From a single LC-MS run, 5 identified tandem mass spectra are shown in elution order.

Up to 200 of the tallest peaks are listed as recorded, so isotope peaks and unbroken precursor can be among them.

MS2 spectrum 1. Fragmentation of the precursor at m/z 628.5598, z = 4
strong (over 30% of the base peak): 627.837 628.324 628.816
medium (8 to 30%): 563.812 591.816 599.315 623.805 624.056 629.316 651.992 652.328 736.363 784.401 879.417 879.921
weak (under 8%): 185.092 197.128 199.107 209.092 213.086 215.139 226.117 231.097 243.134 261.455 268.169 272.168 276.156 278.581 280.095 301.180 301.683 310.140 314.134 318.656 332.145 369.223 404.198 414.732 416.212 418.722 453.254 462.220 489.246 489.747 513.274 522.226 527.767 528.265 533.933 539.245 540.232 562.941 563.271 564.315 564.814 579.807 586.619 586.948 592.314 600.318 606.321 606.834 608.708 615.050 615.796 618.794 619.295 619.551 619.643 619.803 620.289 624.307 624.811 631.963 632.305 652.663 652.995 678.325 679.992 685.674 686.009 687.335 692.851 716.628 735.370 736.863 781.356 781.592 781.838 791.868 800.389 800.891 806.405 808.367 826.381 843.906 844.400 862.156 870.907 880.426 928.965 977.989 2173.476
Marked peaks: 272.168 -> y2 +PR, 599.315 -> y5 +PET, 527.767 -> y9++, 591.816 -> y10++ +K, 692.851 -> y12++ +SD, 736.363 -> y13++ +S, 800.389 -> y14++ +Q, 533.933 -> y14+++, 843.906 -> y15++ +S, 562.941 -> y15+++, 879.417 -> y16++ +A, 586.619 -> y16+++, 928.965 -> y17++ +V, 619.643 -> y17+++, 651.992 -> y18+++ +P, 685.674 -> y19+++ +T, 226.117 -> b2 +QP, 791.868 -> y14-NH3++, 870.907 -> y16-NH3++, 209.092 -> b2-NH3, 310.140 -> b3-NH3, 539.245 -> b5-H2O, 540.232 -> b5-NH3, 735.370 -> b7-H2O, 806.405 -> b8-H2O, 623.805 -> precursor-H2O++++, 624.056 -> precursor-NH3++++, 185.092 -> int(PS), 197.128 -> int(PV), 199.107 -> int(PT), 213.086 -> int(DP), 231.097 -> int(TE), 314.134 -> int(TET-H2O), 332.145 -> int(TET), 528.265 -> y9++ 13C, 563.271 -> y15+++ 13C, 586.948 -> y16+++ 13C, 592.314 -> y10++ 13C, 600.318 -> y5 13C, 624.307 -> precursor-NH3++++ 13C, 652.328 -> y18+++ 13C, 652.663 -> y18+++ 13C2, 652.995 -> y18+++ 13C3, 686.009 -> y19+++ 13C, 736.863 -> y13++ 13C, 800.891 -> y14++ 13C, 879.921 -> y16++ 13C, 880.426 -> y16++ 13C2
Peptide matches: {"QPTETPVASQSSDKPSRDPETPR with an M+1 precursor": "90%"}
Protein's organism: Homo sapiens | Measured neutral mass: 2510.210 Da (M+1 peak) | Residues the ladder does not order: Q1-P2, T3-E4, S12-D13, P15-D18, P19-T21, P22-R23

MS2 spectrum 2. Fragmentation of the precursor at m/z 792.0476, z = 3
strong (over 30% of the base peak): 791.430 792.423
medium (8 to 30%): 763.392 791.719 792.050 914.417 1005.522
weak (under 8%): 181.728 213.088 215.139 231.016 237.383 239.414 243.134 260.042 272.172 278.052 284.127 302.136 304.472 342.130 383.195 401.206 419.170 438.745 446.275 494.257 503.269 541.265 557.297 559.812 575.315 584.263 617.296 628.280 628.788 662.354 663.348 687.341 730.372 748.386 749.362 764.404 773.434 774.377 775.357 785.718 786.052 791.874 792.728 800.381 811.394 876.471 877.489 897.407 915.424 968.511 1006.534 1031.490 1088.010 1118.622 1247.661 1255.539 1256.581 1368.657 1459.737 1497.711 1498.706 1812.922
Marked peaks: 446.275 -> y4, 575.315 -> y5 +E, 662.354 -> y6 +S, 763.392 -> y7 +T, 876.471 -> y8 +I, 438.745 -> y8++, 1005.522 -> y9 +E, 503.269 -> y9++, 1118.622 -> y10 +I, 559.812 -> y10++, 1247.661 -> y11 +E, 1459.737 -> y13 +PD, 730.372 -> y13++, 557.297 -> b5, 800.381 -> b8 +EGG, 914.417 -> b9 +N, 1255.539 -> b12 +PDE, 628.280 -> b12++, 1368.657 -> b13 +I, 494.257 -> y9-H2O++, 897.407 -> b9-NH3, 785.718 -> precursor-H2O+++, 786.052 -> precursor-NH3+++, 791.719 -> precursor+++, 213.088 -> int(PD), 215.139 -> int(IT), 243.134 -> int(IE), 342.130 -> int(PDE), 584.263 -> int(PDEIE), 792.050 -> precursor+++ 13C, 915.424 -> b9 13C, 1006.534 -> y9 13C
Peptide matches: {"KAIEDEGGNPDEIEITSEGNKK with an M+1 precursor": "85%", "another sequence or form": "15%"}
Protein's organism: Homo sapiens | Measured neutral mass: 2373.121 Da (M+1 peak) | Residues the ladder does not order: K1-D5, E6-G8, P10-D11, G19-K22

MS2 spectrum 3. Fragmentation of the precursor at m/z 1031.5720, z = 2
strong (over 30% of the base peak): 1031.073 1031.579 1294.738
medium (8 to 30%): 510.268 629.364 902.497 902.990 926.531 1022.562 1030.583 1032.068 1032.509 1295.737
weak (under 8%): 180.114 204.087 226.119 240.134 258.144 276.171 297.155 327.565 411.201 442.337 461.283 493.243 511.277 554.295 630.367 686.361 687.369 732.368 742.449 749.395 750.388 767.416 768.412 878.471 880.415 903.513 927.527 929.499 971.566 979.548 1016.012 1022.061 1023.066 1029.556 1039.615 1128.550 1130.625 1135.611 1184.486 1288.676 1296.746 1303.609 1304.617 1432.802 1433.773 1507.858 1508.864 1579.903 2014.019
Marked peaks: 629.364 -> y7, 742.449 -> y8 +L, 926.531 -> y10 +PS, 1039.615 -> y11 +L, 1294.738 -> y14 +PSA, 1507.858 -> y16 +NV, 902.497 -> y19++ +PQA, 258.144 -> b2 +EK, 554.295 -> b5 +PQA, 767.416 -> b7 +NV, 1135.611 -> b11, 1432.802 -> b14 +PSL, 240.134 -> b2-H2O, 749.395 -> b7-H2O, 750.388 -> b7-NH3, 1022.061 -> precursor-H2O++, 1022.562 -> precursor-NH3++, 1031.073 -> precursor++, 226.119 -> int(PQ), 297.155 -> int(PQA), 411.201 -> int(PQAN), 510.268 -> int(PQANV), 630.367 -> y7 13C, 927.527 -> y10 13C, 1023.066 -> precursor-NH3++ 13C, 1031.579 -> precursor++ 13C, 1295.737 -> y14 13C, 1296.746 -> y14 13C2, 1508.864 -> y16 13C
Peptide matches: {"EKPQANVPSALPSLPAGSGLK with an M+1 precursor": "90%"}
Protein's organism: Homo sapiens | Measured neutral mass: 2061.129 Da (M+1 peak) | Residues the ladder does not order: E1-K2, P3-A5, N6-V7, P8-A10, P12-S13, P15-K21

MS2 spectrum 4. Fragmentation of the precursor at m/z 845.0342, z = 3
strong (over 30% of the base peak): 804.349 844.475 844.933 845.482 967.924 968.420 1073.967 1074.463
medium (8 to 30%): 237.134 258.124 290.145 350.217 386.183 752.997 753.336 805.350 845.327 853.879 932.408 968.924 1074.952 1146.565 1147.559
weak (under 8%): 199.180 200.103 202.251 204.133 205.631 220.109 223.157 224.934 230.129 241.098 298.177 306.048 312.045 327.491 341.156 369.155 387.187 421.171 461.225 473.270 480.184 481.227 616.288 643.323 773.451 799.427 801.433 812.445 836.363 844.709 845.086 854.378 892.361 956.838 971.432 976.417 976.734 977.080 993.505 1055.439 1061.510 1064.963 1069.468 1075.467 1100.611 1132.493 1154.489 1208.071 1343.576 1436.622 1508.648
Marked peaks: 290.145 -> y2 +DR, 804.349 -> y8, 932.408 -> y9 +Q, 1069.468 -> y10 +H, 1436.622 -> y13 +GFY, 853.879 -> y16++ +AQA, 967.924 -> y18++ +PM, 1073.967 -> y20++ +PD, 258.124 -> b2 +WA, 386.183 -> b3 +Q, 1064.963 -> y20-H2O++, 369.155 -> b3-NH3, 230.129 -> a2, 844.709 -> precursor+++, 200.103 -> int(AQ), 387.187 -> b3 13C, 805.350 -> y8 13C, 854.378 -> y16++ 13C, 968.420 -> y18++ 13C, 968.924 -> y18++ 13C2, 1074.463 -> y20++ 13C
Peptide matches: {"WAQPDPMAQAGFYHQPASSGDDR with an M+1 precursor": "85%", "another sequence or form": "15%"}
Protein's organism: Homo sapiens | Measured neutral mass: 2532.081 Da (M+1 peak) | Residues the ladder does not order: W1-A2, P4-D5, P6-M7, A8-A10, G11-Y13, P16-D21, D22-R23

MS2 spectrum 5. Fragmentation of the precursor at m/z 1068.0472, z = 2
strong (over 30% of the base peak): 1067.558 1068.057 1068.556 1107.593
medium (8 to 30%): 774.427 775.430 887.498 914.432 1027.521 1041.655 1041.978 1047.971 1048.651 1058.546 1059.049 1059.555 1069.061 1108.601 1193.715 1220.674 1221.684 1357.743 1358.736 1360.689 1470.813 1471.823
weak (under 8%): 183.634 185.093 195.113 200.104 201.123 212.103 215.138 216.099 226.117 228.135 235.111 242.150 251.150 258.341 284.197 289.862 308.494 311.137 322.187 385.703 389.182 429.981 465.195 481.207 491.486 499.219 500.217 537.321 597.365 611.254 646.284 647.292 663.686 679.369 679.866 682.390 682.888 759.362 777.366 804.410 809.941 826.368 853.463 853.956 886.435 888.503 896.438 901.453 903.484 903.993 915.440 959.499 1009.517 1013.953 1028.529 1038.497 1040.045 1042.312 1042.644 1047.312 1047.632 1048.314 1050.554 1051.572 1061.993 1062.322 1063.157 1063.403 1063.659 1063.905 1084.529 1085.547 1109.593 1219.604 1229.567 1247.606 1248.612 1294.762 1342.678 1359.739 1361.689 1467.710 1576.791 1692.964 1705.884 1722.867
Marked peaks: 322.187 -> y2 +FR, 774.427 -> y6, 887.498 -> y7 +L, 1050.554 -> y8 +Y, 1107.593 -> y9 +G, 1220.674 -> y10 +L, 1357.743 -> y11 +H, 679.369 -> y11++, 1470.813 -> y12 +L, 903.484 -> y15++ +TSF, 777.366 -> b7, 914.432 -> b8 +H, 1027.521 -> b9 +L, 1084.529 -> b10 +G, 1247.606 -> b11 +Y, 1360.689 -> b12 +L, 311.137 -> b3-H2O, 499.219 -> b5-H2O, 646.284 -> b6-H2O, 759.362 -> b7-H2O, 896.438 -> b8-H2O, 1009.517 -> b9-H2O, 1229.567 -> b11-H2O, 1342.678 -> b12-H2O, 886.435 -> a8, 1219.604 -> a11, 1058.546 -> precursor-H2O++, 1067.558 -> precursor++, 200.104 -> int(AQ), 212.103 -> int(PN), 242.150 -> int(QL), 251.150 -> int(LH), 647.292 -> b6-H2O 13C, 679.866 -> y11++ 13C, 775.430 -> y6 13C, 888.503 -> y7 13C, 903.993 -> y15++ 13C, 915.440 -> b8 13C, 1028.529 -> b9 13C, 1059.049 -> precursor-H2O++ 13C, 1059.555 -> precursor-H2O++ 13C2, 1068.057 -> precursor++ 13C, 1068.556 -> precursor++ 13C2, 1069.061 -> precursor++ 13C3, 1108.601 -> y9 13C, 1221.684 -> y10 13C, 1248.612 -> b11 13C, 1358.736 -> y11 13C, 1359.739 -> y11 13C2, 1361.689 -> b12 13C, 1471.823 -> y12 13C
Peptide matches: {"EAQTSFLHLGYLPNQLFR with an M+1 precursor": "90%"}
Protein's organism: Homo sapiens | Measured neutral mass: 2134.080 Da (M+1 peak) | Residues the ladder does not order: E1-Q3, T4-F6, P13-L16, F17-R18

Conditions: This one is from Homo sapiens. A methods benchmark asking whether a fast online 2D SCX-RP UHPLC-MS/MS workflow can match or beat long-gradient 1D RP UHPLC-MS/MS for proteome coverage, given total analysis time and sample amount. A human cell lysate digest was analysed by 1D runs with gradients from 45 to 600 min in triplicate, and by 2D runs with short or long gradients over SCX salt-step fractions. Conditions of this sample: material: cell lysate tryptic digest; method: 1D RP UHPLC-MS/MS, 360 min gradient. Protein cleavage by trypsin. The spectra were recorded with HCD fragmentation.